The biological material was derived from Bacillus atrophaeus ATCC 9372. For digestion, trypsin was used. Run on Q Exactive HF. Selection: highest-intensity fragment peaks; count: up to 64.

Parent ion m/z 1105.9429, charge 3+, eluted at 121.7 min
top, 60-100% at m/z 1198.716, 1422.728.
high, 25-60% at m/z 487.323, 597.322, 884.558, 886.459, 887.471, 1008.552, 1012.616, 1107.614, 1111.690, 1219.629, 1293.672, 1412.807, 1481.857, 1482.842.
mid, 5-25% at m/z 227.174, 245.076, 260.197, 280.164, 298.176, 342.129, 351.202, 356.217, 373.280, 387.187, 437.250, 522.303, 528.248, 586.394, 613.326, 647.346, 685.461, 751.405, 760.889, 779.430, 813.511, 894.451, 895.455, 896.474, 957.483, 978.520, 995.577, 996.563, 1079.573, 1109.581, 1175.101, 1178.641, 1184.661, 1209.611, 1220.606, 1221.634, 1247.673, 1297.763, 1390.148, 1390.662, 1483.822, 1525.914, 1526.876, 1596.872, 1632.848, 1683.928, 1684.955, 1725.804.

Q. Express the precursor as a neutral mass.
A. Multiplying (m/z − 1.00728) by 3 gives a neutral mass of 3314.807 Da.

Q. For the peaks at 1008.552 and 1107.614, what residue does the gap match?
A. Delta = 99.062; match: valine (V) (residue mass 99.068).

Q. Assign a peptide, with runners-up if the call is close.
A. ALSLHPEFIVADEPISALDVSVQAQVVNLLK - 0.99

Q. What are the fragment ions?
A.
- 1422.73: b13
- 1198.72: y11
- 1012.62: y9
- 487.32: y4
- 1412.81: y13
- 1107.61: b10
- 884.56: y8
- 1111.69: y10
- 1008.55: b9
- 597.32: internal-PISALD
- 1293.67: b12
- 586.39: y5
- 1525.91: y14
- 280.16: internal-PIS-H2O
- 1178.64: b11
- 1297.76: y12
- 995.58: y9-NH3
- 1632.85: b15
- 685.46: y6
- 813.51: y7
- 895.46: b8
- 522.30: b5
- 342.13: internal-DEP
- 260.20: y2
- 227.17: internal-LL
- 298.18: internal-PIS
- 373.28: y3
- 245.08: internal-DE
- 387.19: internal-SALD
- 647.35: b12^2

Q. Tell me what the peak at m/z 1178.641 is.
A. For m/z 1178.641, the assignment is b11: the first 11 residues (ALSLHPEFIVA), charge 1+.

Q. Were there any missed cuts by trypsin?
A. Count: 0.

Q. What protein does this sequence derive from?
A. Cell wall oligopeptide ABC transporter (ATP binding protein) (BATR1942_04185, A0ABN3ZC44), residues 165 to 195.

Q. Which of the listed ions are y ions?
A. y2, y3, y4, y5, y6, y7, y8, y9, y10, y11, y12, y13 and y14.